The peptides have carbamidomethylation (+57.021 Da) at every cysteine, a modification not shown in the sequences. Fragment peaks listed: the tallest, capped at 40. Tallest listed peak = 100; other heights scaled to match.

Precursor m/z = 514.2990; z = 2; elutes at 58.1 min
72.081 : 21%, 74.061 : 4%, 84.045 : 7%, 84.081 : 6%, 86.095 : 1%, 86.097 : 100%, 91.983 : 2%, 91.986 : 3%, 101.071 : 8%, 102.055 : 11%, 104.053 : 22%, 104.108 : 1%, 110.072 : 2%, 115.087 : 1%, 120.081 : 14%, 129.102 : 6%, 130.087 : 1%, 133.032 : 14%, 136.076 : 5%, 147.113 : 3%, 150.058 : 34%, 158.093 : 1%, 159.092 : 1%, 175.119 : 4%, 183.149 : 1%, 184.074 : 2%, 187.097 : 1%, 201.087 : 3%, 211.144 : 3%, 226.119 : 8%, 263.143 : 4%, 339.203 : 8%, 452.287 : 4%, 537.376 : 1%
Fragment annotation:
m/z 84.045: Imm-E-H2O
m/z 86.097: Imm-L/I
m/z 101.071: Imm-Q
m/z 102.055: Imm-E
m/z 104.053: Imm-M
m/z 150.058: y1
m/z 183.149: a2
m/z 201.087: AE internal
m/z 211.144: b2
m/z 226.119: PQ internal
m/z 263.143: y2
m/z 339.203: b3
m/z 452.287: b4
Proposed sequence: IPQLIAEIM
How sure: very strong
Mods: none
Elemental formula: C47H82N10O13S
Calculated mass: 1026.5784 Da
Error: +5.0 ppm
Backbone bonds with an ion: 5 of 8
Peptide ends: one end was not made by the enzyme
Order not shown by the fragments: I1-P2, I5-E7

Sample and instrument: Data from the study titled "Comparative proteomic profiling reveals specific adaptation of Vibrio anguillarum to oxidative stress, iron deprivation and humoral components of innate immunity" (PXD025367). Sample details: organism: Vibrio anguillarum. Proteolysis: trypsin. Measured on Q Exactive (HCD).